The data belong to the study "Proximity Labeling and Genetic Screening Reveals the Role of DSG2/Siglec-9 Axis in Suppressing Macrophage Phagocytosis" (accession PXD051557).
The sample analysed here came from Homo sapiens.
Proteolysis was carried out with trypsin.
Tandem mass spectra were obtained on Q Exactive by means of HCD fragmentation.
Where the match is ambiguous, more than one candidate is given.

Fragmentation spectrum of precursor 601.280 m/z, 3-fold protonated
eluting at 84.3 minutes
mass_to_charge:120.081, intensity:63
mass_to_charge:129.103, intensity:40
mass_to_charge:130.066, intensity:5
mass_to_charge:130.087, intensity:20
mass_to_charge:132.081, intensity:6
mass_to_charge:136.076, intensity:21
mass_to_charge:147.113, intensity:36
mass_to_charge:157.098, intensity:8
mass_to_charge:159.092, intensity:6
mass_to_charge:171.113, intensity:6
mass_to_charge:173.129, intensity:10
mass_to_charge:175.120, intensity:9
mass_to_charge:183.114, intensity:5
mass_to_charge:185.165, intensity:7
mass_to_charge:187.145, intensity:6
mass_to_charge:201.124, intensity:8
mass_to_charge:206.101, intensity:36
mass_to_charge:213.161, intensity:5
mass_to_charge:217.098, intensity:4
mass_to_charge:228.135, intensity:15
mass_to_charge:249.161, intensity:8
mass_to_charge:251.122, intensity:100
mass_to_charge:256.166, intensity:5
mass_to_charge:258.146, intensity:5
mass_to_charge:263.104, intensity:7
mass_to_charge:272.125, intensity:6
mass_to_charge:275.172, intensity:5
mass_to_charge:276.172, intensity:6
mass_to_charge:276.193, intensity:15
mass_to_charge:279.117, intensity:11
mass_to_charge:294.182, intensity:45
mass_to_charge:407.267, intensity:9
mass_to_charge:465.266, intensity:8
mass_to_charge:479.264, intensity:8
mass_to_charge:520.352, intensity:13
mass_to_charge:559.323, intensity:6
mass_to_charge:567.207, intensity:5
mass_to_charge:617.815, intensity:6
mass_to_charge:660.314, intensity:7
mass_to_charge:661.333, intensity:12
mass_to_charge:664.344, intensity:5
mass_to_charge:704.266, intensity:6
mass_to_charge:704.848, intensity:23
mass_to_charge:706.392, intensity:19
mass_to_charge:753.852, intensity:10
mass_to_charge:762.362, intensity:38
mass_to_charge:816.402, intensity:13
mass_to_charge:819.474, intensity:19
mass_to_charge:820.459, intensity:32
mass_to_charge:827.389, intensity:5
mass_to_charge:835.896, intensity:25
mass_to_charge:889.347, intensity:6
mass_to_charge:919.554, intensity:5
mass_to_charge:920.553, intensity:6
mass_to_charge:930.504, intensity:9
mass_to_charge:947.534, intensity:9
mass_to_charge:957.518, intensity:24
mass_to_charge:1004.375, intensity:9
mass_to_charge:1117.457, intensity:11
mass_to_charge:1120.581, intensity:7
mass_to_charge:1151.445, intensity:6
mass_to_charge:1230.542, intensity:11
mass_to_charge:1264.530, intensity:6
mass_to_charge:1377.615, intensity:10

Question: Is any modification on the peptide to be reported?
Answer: None.

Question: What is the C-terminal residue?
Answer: K, that is, lysine.

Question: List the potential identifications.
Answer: MFDSSNYHGQDLLFK
Reliability: secure, 99%

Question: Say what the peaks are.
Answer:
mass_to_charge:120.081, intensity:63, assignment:imm F
mass_to_charge:129.103, intensity:40, assignment:y1-18
mass_to_charge:130.066, intensity:5, assignment:unknown
mass_to_charge:130.087, intensity:20, assignment:y1-17
mass_to_charge:132.081, intensity:6, assignment:unknown
mass_to_charge:136.076, intensity:21, assignment:imm Y
mass_to_charge:147.113, intensity:36, assignment:y1
mass_to_charge:157.098, intensity:8, assignment:unknown
mass_to_charge:159.092, intensity:6, assignment:unknown
mass_to_charge:171.113, intensity:6, assignment:unknown
mass_to_charge:173.129, intensity:10, assignment:unknown
mass_to_charge:175.120, intensity:9, assignment:unknown
mass_to_charge:183.114, intensity:5, assignment:unknown
mass_to_charge:185.165, intensity:7, assignment:unknown
mass_to_charge:187.145, intensity:6, assignment:unknown
mass_to_charge:201.124, intensity:8, assignment:unknown
mass_to_charge:206.101, intensity:36, assignment:unknown
mass_to_charge:213.161, intensity:5, assignment:unknown
mass_to_charge:217.098, intensity:4, assignment:unknown
mass_to_charge:228.135, intensity:15, assignment:unknown
mass_to_charge:249.161, intensity:8, assignment:unknown
mass_to_charge:251.122, intensity:100, assignment:a2
mass_to_charge:256.166, intensity:5, assignment:unknown
mass_to_charge:258.146, intensity:5, assignment:unknown
mass_to_charge:263.104, intensity:7, assignment:FD internal
mass_to_charge:272.125, intensity:6, assignment:unknown
mass_to_charge:275.172, intensity:5, assignment:unknown
mass_to_charge:276.172, intensity:6, assignment:y2-18
mass_to_charge:276.193, intensity:15, assignment:unknown
mass_to_charge:279.117, intensity:11, assignment:b2
mass_to_charge:294.182, intensity:45, assignment:y2
mass_to_charge:407.267, intensity:9, assignment:y3
mass_to_charge:465.266, intensity:8, assignment:unknown
mass_to_charge:479.264, intensity:8, assignment:y8^2+
mass_to_charge:520.352, intensity:13, assignment:y4
mass_to_charge:559.323, intensity:6, assignment:unknown
mass_to_charge:567.207, intensity:5, assignment:unknown
mass_to_charge:617.815, intensity:6, assignment:y10^2+
mass_to_charge:660.314, intensity:7, assignment:unknown
mass_to_charge:661.333, intensity:12, assignment:y11^2+
mass_to_charge:664.344, intensity:5, assignment:unknown
mass_to_charge:704.266, intensity:6, assignment:unknown
mass_to_charge:704.848, intensity:23, assignment:y12^2+
mass_to_charge:706.392, intensity:19, assignment:unknown
mass_to_charge:753.852, intensity:10, assignment:y13-17^2+
mass_to_charge:762.362, intensity:38, assignment:y13^2+
mass_to_charge:816.402, intensity:13, assignment:unknown
mass_to_charge:819.474, intensity:19, assignment:unknown
mass_to_charge:820.459, intensity:32, assignment:y7
mass_to_charge:827.389, intensity:5, assignment:y14-17^2+
mass_to_charge:835.896, intensity:25, assignment:y14^2+
mass_to_charge:889.347, intensity:6, assignment:unknown
mass_to_charge:919.554, intensity:5, assignment:unknown
mass_to_charge:920.553, intensity:6, assignment:unknown
mass_to_charge:930.504, intensity:9, assignment:unknown
mass_to_charge:947.534, intensity:9, assignment:unknown
mass_to_charge:957.518, intensity:24, assignment:y8
mass_to_charge:1004.375, intensity:9, assignment:unknown
mass_to_charge:1117.457, intensity:11, assignment:unknown
mass_to_charge:1120.581, intensity:7, assignment:y9
mass_to_charge:1151.445, intensity:6, assignment:unknown
mass_to_charge:1230.542, intensity:11, assignment:unknown
mass_to_charge:1264.530, intensity:6, assignment:unknown
mass_to_charge:1377.615, intensity:10, assignment:unknown